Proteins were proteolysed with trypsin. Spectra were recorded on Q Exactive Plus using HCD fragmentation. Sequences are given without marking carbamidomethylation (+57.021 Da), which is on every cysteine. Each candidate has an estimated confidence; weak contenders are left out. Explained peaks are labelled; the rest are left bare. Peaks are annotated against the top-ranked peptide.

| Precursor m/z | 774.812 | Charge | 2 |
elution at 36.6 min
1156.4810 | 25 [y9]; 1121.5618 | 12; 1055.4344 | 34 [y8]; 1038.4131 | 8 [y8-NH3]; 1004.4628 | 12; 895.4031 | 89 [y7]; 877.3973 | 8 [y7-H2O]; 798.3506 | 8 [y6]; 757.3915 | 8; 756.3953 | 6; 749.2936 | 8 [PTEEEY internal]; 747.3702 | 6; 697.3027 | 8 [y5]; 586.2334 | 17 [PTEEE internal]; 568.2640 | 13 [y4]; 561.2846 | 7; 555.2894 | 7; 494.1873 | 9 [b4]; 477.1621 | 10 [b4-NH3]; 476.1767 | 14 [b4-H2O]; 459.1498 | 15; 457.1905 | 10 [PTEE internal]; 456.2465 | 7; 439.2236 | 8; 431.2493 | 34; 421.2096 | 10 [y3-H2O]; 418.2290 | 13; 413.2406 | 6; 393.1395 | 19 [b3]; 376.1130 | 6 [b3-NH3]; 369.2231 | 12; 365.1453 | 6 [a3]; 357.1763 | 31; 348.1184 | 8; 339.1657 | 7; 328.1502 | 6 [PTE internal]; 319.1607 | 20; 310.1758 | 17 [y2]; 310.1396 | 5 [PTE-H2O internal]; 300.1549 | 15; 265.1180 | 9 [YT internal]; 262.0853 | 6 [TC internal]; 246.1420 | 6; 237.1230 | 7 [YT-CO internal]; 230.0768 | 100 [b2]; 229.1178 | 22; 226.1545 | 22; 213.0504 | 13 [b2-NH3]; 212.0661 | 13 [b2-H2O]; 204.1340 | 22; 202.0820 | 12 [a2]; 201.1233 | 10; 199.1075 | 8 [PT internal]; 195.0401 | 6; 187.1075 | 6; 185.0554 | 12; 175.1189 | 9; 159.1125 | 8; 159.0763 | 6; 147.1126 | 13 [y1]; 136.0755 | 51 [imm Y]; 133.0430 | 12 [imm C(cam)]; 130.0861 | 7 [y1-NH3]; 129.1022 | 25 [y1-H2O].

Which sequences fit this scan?
DNYTCPTEEEYK (prob. 99%)

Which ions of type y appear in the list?
y1, y2, y4, y5, y6, y7, y8 and y9.